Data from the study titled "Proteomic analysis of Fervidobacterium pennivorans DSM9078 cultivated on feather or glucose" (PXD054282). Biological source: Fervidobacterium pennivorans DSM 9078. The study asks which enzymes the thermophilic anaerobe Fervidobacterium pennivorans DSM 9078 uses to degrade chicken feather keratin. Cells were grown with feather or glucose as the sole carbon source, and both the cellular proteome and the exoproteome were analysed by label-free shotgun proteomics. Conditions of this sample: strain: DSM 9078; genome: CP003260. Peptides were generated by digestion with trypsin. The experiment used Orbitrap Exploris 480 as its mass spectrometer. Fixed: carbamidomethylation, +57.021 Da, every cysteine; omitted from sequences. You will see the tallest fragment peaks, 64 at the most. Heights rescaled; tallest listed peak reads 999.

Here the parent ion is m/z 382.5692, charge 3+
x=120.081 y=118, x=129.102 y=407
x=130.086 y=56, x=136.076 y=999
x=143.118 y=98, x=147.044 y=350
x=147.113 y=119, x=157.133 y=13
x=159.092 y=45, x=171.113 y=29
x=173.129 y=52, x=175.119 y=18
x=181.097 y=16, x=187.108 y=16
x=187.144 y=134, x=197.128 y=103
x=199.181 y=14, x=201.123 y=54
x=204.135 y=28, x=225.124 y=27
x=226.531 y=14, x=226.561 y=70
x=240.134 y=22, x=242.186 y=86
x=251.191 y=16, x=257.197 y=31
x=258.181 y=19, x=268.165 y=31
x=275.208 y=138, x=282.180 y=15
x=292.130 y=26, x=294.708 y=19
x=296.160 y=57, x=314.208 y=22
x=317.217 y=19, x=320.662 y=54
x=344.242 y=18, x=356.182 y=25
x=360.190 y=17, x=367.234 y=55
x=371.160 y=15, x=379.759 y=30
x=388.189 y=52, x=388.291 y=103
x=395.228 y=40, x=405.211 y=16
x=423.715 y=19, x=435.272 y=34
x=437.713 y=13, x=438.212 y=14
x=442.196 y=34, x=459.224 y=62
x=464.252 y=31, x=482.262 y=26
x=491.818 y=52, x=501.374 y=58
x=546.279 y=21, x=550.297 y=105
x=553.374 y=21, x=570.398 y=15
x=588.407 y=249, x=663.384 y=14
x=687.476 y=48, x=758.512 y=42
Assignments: y1-H2O at 129.102 | y1-NH3 at 130.086 | immonium Y at 136.076 | internal-AV-CO at 143.118 | y1 at 147.113 | internal-AV at 171.113 | internal-SL-CO at 173.129 | internal-VS at 187.108 | internal-Q[Ammonia-loss]L-CO at 197.128 | internal-SL at 201.123 | internal-Q[Ammonia-loss]L at 225.124 | internal-LK at 242.186 | y4²⁺ at 251.191 | y2-H2O at 257.197 | y2-NH3 at 258.181 | y2 at 275.208 | y5²⁺ at 294.708 | internal-Q[Ammonia-loss]LA at 296.160 | internal-SLL at 314.208 | y6²⁺ at 344.242 | a3 at 360.190 | b3-NH3 at 371.160 | y7²⁺ at 379.759 | b3 at 388.189 | y3 at 388.291 | internal-Q[Ammonia-loss]LAV at 395.228 | b4-NH3 at 442.196 | b4 at 459.224 | y9²⁺ at 491.818 | y4 at 501.374 | y5-H2O at 570.398 | y5 at 588.407 | y6 at 687.476 | y7 at 758.512
Peptide: YQ[Ammonia-loss]LAVSLLKK (confidence 60%); else something unlisted (confidence 40%)
Observed mass: 1144.686 Da